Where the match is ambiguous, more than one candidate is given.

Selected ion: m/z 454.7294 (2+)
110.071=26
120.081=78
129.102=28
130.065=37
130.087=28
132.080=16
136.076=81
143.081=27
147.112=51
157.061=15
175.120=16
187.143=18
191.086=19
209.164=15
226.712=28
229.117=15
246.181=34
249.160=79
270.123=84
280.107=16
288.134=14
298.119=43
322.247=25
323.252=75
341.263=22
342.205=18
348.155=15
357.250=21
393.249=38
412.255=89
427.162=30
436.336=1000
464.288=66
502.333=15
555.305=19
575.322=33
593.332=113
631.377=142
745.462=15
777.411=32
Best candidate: EWEAFVK
P(correct): 0.99
Runners-up: none
Modified residues: none | Chemical formula: C44H61N9O12 | Backbone bonds with an ion: 5 of 6 | From protein: Ubiquitin carboxyl-terminal hydrolase 20 (USP20, Q9Y2K6) | Position in protein: 827-833 | Species: Homo sapiens | Stretches of unproven order: E1-W2
Annotation:
| m/z | ion |
|---|---|
| 147.112 | y1 |
| 246.181 | y2 |
| 393.249 | y3 |
| 464.288 | y4 |
| 593.332 | y5 |
| 129.102 | y1-18 |
| 130.087 | y1-17 |
| 575.322 | y5-18 |
| 298.119 | b2-18 |
| 427.162 | b3-18 |
| 288.134 | a2 |
| 348.155 | int(EAF) |
| 120.081 | imm(F) |

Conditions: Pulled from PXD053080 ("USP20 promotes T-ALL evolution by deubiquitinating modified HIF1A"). Taxonomy: Homo sapiens. The sample: material: cell lysate immunoprecipitate; genotype: USP20-Flag overexpression; treatment: anti-Flag (USP20-Flag) pull-down. For digestion, trypsin was used. Instrument for these spectra: Orbitrap Exploris 480. Peaks come from MaxQuant's processed lists, in which most multiply charged fragments are given as 1+.